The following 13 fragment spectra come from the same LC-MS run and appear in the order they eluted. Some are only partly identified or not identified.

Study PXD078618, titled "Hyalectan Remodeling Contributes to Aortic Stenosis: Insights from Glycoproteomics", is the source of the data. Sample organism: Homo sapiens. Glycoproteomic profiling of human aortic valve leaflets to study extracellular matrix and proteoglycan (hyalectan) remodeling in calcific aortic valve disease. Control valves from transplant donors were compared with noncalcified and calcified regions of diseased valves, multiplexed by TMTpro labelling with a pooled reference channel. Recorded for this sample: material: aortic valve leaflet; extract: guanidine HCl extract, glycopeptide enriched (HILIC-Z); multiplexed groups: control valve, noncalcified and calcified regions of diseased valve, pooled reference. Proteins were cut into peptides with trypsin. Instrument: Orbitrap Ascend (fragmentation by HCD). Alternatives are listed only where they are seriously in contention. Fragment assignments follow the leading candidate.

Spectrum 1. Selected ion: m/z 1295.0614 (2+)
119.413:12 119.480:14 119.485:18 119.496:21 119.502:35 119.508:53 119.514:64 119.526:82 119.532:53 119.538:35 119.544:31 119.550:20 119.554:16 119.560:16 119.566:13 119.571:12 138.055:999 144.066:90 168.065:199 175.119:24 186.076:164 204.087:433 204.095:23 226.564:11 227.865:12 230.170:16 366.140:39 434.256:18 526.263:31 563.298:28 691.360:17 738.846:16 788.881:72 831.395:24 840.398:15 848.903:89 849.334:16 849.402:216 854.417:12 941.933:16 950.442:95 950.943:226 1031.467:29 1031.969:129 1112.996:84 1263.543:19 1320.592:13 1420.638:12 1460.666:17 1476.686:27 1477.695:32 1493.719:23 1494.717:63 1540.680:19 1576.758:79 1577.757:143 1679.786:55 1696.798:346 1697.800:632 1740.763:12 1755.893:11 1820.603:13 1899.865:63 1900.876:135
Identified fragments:
* 138.06 = ox HexNAc fragment
* 144.07 = ox HexNAc fragment
* 168.07 = ox HexNAc-2H2O
* 175.12 = y1
* 186.08 = ox HexNAc-H2O
* 204.09 = ox HexNAc
* 366.14 = ox HexHexNAc
* 434.26 = b1
* 526.26 = y4
* 563.30 = b2
* 691.36 = b3
* 848.90 = Y1^2+
* 854.42 = b4
* 950.44 = b5-H2O
* 1031.47 = Y3^2+
* 1493.72 = Y0
* 1696.80 = Y1
* 1697.80 = Y1 isotope
* 1899.87 = Y2
* 1900.88 = Y2 isotope
Assignment: (tmtpro)-EEQYN(HexNAc3Hex3)STYR
Estimated confidence: 90%

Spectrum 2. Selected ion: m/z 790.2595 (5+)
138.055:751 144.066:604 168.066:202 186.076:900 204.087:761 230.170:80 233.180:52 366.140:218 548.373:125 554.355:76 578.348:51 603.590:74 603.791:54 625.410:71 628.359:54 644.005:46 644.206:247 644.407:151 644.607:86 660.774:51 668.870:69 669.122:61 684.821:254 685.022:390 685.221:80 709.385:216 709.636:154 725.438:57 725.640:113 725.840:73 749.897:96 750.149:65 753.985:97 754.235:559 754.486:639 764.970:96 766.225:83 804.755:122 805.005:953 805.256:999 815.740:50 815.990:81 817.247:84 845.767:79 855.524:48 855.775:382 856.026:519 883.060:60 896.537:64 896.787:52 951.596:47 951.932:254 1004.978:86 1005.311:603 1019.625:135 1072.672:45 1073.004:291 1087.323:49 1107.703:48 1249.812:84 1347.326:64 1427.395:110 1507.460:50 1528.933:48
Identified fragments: no assignments
Assignment: no confident match

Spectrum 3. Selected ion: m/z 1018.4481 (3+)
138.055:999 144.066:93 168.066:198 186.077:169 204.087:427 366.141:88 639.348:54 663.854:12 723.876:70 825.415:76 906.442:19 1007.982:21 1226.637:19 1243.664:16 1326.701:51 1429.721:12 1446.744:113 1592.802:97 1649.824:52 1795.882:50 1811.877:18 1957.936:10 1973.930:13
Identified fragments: no assignments
Assignment: unassigned

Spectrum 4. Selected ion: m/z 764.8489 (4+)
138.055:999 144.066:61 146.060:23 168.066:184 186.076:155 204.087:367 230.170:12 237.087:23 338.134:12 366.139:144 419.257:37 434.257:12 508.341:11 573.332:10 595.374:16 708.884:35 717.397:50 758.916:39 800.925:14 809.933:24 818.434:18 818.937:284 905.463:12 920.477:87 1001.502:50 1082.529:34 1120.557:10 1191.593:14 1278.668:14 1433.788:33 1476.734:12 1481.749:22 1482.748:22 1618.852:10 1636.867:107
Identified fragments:
* 138.06 = ox HexNAc fragment
* 144.07 = ox HexNAc fragment
* 168.07 = ox HexNAc-2H2O
* 186.08 = ox HexNAc-H2O
* 204.09 = ox HexNAc
* 366.14 = ox HexHexNAc
* 434.26 = b1
* 508.34 = y2
* 595.37 = y3
* 717.40 = Y0^2+
* 818.94 = Y1^2+
* 920.48 = Y2^2+
* 1001.50 = Y3^2+
* 1082.53 = Y4^2+
* 1433.79 = Y0
* 1636.87 = Y1
Assignment: (tmtpro)-EN(HexNAc4Hex5)GSFSGK(tmtpro)
Estimated confidence: 90%

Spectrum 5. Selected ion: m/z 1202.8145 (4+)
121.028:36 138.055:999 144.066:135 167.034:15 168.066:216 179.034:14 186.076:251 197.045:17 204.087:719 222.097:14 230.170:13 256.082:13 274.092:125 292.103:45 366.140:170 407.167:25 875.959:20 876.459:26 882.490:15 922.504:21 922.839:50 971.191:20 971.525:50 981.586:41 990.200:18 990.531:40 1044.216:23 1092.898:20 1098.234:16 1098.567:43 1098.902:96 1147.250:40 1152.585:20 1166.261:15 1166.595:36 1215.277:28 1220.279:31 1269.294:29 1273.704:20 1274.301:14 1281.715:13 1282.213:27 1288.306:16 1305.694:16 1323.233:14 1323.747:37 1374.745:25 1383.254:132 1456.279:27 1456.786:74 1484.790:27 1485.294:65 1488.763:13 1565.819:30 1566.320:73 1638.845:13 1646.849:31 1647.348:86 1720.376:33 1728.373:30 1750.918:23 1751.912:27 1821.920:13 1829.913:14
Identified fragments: no assignments
Assignment: unidentified

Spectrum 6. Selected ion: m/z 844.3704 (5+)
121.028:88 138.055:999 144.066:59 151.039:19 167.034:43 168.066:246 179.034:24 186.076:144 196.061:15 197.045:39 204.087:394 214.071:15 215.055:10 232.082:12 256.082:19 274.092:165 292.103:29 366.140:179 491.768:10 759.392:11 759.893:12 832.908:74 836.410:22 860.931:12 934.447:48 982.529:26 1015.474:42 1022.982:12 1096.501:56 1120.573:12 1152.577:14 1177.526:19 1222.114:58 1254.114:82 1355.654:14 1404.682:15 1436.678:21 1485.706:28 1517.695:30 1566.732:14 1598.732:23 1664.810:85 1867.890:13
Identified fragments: no assignments
Assignment: no confident match

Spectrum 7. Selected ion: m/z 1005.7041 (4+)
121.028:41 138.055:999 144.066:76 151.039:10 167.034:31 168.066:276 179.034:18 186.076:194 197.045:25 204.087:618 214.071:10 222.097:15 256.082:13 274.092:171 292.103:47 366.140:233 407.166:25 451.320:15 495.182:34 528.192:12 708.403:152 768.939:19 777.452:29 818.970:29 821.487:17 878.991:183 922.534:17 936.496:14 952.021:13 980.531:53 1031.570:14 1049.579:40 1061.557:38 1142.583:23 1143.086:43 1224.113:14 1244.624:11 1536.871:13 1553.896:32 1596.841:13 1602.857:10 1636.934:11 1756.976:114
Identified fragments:
* 138.06 = ox HexNAc fragment
* 144.07 = ox HexNAc fragment
* 168.07 = ox HexNAc-2H2O
* 186.08 = ox HexNAc-H2O
* 204.09 = ox HexNAc
* 274.09 = ox NeuAc-H2O
* 292.10 = ox NeuAc
* 366.14 = ox HexHexNAc
* 451.32 = y1
* 528.19 = ox Hex2HexNAc
* 708.40 = y3
* 777.45 = Y0^2+
* 821.49 = y4
* 878.99 = Y1^2+
* 922.53 = y5
* 952.02 = Y1+Fuc^2+
* 980.53 = Y2^2+
* 1061.56 = Y3^2+
* 1142.58 = Y4^2+
* 1143.09 = Y4^2+ isotope
* 1553.90 = Y0
* 1756.98 = Y1
Assignment: (tmtpro)-GGN(HexNAc6Hex5Fuc1NeuAc1)VTLPC(cam)K(tmtpro)
Estimated confidence: 90%

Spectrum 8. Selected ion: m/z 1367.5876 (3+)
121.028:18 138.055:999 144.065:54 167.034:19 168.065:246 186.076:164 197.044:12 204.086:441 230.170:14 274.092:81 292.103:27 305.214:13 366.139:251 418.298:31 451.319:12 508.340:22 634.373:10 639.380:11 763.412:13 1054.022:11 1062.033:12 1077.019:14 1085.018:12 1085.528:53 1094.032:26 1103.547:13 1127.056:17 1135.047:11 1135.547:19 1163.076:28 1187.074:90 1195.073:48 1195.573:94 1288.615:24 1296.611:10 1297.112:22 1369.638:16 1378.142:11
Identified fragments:
* 138.06 = ox HexNAc fragment
* 144.07 = ox HexNAc fragment
* 168.07 = ox HexNAc-2H2O
* 186.08 = ox HexNAc-H2O
* 204.09 = ox HexNAc
* 274.09 = ox NeuAc-H2O
* 292.10 = ox NeuAc
* 305.21 = intact tag
* 366.14 = ox HexHexNAc
* 418.30 = b1
* 451.32 = y1
* 508.34 = y2
* 634.37 = b3
* 763.41 = b4
* 1195.07 = Y1^2+
* 1195.57 = Y1^2+ isotope
* 1296.61 = Y2^2+
* 1297.11 = Y2^2+ isotope
Assignment: (tmtpro)-ISEEN(HexNAc4Hex5NeuAc1)ETTC(cam)YM(ox)GK(tmtpro) at M+1
Estimated confidence: 90%

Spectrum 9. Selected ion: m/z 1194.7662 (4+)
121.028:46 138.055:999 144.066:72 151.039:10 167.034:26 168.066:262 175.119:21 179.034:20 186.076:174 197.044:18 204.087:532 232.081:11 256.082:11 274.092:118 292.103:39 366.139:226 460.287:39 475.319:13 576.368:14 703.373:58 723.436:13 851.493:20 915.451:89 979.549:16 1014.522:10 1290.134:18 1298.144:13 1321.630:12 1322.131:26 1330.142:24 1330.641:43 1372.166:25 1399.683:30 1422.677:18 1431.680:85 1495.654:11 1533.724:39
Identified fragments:
* 138.06 = ox HexNAc fragment
* 144.07 = ox HexNAc fragment
* 168.07 = ox HexNAc-2H2O
* 175.12 = y1
* 186.08 = ox HexNAc-H2O
* 204.09 = ox HexNAc
* 274.09 = ox NeuAc-H2O
* 292.10 = ox NeuAc
* 366.14 = ox HexHexNAc
* 460.29 = y4
* 475.32 = b2
* 576.37 = b3
* 703.37 = y6
* 723.44 = b4
* 851.49 = b5
* 915.45 = y8
* 979.55 = b6
* 1014.52 = y9
* 1330.14 = Y0^2+
* 1330.64 = Y0^2+ isotope
* 1431.68 = Y1^2+
* 1495.65 = y13
Assignment: (tmtpro)-GLTFQQN(HexNAc5Hex5NeuAc1)ASSM(ox)C(cam)VPDQDTAIR
Estimated confidence: 90%

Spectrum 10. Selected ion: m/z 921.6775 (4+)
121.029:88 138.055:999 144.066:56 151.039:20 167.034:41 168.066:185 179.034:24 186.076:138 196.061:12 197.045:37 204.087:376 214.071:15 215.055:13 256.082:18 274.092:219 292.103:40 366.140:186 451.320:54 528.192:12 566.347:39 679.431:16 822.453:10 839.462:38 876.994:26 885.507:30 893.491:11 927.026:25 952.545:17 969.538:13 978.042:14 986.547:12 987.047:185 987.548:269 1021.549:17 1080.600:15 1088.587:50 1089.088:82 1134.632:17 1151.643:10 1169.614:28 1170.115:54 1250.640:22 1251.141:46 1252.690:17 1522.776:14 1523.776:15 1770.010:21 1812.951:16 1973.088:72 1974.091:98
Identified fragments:
* 138.06 = ox HexNAc fragment
* 144.07 = ox HexNAc fragment
* 168.07 = ox HexNAc-2H2O
* 186.08 = ox HexNAc-H2O
* 204.09 = ox HexNAc
* 274.09 = ox NeuAc-H2O
* 292.10 = ox NeuAc
* 366.14 = ox HexHexNAc
* 451.32 = y1
* 528.19 = ox Hex2HexNAc
* 566.35 = y2
* 679.43 = y3
* 839.46 = y4
* 885.51 = Y0^2+
* 952.55 = y5
* 987.05 = Y1^2+
* 987.55 = Y1^2+ isotope
* 1080.60 = y6
* 1088.59 = Y2^2+
* 1089.09 = Y2^2+ isotope
* 1151.64 = y7
* 1169.61 = Y3^2+
* 1170.12 = Y3^2+ isotope
* 1250.64 = Y4^2+
* 1251.14 = Y4^2+ isotope
* 1252.69 = y8
* 1770.01 = Y0
* 1973.09 = Y1
* 1974.09 = Y1 isotope
Assignment: (tmtpro)-N(HexNAc4Hex5NeuAc1)VTAQIC(cam)IDK(tmtpro)
Estimated confidence: 90%

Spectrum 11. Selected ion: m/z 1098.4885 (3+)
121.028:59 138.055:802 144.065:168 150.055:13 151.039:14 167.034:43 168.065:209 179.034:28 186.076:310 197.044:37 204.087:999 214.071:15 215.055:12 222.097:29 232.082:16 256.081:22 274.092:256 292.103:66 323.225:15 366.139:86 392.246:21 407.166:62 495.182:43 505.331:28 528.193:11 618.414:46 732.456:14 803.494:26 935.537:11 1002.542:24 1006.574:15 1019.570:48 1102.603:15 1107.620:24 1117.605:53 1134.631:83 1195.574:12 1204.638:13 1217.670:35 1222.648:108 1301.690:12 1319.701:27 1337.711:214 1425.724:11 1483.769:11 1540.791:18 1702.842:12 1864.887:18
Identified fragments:
* 138.06 = ox HexNAc fragment
* 144.07 = ox HexNAc fragment
* 168.07 = ox HexNAc-2H2O
* 186.08 = ox HexNAc-H2O
* 204.09 = ox HexNAc
* 366.14 = ox HexHexNAc
* 392.25 = b1
* 505.33 = b2
* 528.19 = ox Hex2HexNAc
* 618.41 = b3
* 732.46 = b4
* 803.49 = b5
* 1002.54 = b7-NH3
* 1019.57 = b7
* 1134.63 = Y0
* 1337.71 = Y1
* 1483.77 = Y1+Fuc
* 1540.79 = Y2
* 1702.84 = Y3
* 1864.89 = Y4
Assignment: (tmtpro)-SIINATDP with an N-glycan of about 2159 Da, composition not settled
Estimated confidence: 90%

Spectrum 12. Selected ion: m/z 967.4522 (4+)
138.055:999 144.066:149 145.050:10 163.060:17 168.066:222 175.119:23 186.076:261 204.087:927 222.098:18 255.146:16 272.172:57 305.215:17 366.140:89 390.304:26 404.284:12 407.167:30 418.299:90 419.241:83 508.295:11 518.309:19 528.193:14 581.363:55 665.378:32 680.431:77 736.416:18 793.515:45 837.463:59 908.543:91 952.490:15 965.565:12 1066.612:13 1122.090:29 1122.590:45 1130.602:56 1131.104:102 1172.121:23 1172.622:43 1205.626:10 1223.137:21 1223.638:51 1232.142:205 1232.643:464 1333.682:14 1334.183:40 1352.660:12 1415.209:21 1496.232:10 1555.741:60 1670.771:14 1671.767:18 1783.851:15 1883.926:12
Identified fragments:
* 138.06 = ox HexNAc fragment
* 144.07 = ox HexNAc fragment
* 168.07 = ox HexNAc-2H2O
* 175.12 = y1
* 186.08 = ox HexNAc-H2O
* 204.09 = ox HexNAc
* 255.15 = y2-NH3
* 272.17 = y2
* 305.22 = intact tag
* 366.14 = ox HexHexNAc
* 390.30 = a1
* 418.30 = b1
* 419.24 = y3
* 518.31 = y4
* 528.19 = ox Hex2HexNAc
* 581.36 = b2
* 665.38 = y5
* 680.43 = b3
* 736.42 = y6
* 793.52 = b4
* 837.46 = y7
* 908.54 = b5
* 952.49 = y8
* 965.57 = b6
* 1066.61 = b7
* 1130.60 = Y0^2+
* 1131.10 = Y0^2+ isotope
* 1232.14 = Y1^2+
* 1232.64 = Y1^2+ isotope
* 1333.68 = Y2^2+
* 1334.18 = Y2^2+ isotope
* 1352.66 = y12
Assignment: (tmtpro)-IYVLDGTQNDTAFVFPR carrying about 1607 Da of N-glycan of unsettled composition
Estimated confidence: 90%

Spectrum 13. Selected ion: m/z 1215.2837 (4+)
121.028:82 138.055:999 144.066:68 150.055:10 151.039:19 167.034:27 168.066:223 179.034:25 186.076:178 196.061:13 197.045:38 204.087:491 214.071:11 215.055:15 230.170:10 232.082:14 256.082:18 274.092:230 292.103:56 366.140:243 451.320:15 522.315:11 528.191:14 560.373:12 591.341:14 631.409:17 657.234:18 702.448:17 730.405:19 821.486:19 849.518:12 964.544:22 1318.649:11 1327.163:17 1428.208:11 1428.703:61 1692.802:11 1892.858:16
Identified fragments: no assignments
Assignment: no confident match